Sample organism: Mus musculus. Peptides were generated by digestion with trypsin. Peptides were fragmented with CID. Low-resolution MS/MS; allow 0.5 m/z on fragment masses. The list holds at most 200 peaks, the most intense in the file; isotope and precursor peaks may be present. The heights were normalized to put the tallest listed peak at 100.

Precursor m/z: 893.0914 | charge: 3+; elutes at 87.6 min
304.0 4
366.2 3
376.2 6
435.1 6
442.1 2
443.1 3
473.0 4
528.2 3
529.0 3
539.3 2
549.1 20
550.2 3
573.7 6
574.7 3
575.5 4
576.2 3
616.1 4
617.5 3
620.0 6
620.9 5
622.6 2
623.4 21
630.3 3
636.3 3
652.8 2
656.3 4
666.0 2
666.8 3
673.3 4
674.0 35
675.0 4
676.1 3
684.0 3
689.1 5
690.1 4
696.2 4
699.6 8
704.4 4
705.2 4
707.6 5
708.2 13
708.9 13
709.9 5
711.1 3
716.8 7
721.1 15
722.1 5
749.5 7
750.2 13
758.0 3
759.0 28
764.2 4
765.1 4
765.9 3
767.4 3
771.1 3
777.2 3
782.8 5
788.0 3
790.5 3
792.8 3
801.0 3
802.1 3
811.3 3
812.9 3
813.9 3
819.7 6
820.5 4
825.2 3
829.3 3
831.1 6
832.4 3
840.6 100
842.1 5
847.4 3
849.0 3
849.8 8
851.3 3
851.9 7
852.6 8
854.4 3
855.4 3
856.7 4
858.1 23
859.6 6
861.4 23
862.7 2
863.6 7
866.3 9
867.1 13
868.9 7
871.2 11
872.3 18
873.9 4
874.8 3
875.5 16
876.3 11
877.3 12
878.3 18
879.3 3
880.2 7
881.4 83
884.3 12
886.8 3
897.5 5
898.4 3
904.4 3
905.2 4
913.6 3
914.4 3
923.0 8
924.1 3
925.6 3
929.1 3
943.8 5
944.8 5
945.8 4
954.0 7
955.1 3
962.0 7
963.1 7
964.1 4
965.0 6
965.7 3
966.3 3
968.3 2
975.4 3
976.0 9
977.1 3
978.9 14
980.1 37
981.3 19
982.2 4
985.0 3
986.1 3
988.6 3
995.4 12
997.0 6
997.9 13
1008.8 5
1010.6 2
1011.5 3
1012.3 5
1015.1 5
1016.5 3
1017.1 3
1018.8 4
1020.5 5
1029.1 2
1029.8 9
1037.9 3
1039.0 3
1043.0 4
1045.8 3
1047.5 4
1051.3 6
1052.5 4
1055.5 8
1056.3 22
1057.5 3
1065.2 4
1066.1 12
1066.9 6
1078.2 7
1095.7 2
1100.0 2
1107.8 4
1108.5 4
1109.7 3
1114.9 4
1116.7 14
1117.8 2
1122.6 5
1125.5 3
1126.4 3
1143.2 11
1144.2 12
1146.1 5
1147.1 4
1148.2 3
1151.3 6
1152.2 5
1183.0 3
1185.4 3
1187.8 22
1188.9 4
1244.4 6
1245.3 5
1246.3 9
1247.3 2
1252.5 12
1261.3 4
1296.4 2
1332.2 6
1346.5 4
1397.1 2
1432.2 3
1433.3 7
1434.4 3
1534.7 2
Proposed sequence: [+229.1629]-LVSSPC[+57.0215]C[+57.0215]IVTSTYGW[+15.9949]TANMER
Confidence: 40%
Close rivals: -
Precursor neutral mass: 2676.252 Da
Annotated peaks: y2 (304.0), y4 (549.1), y5 (620.0), y6 (721.1), y7 (923.0), y8 (980.1), y9 (1143.2), y10 (1244.4), b2 (442.1), b9²⁺ (623.4), b10 (1346.5), b10²⁺ (674.0), b14²⁺ (878.3), b15²⁺ (978.9), b16²⁺ (1029.8), b19²⁺ (1187.8), b20²⁺ (1252.5), b12-H2O²⁺ (759.0), b13-H2O²⁺ (840.6), y4 iso1 (550.2), y6 iso1 (722.1), y7 iso1 (924.1), y8 iso1 (981.3), y10 iso1 (1245.3)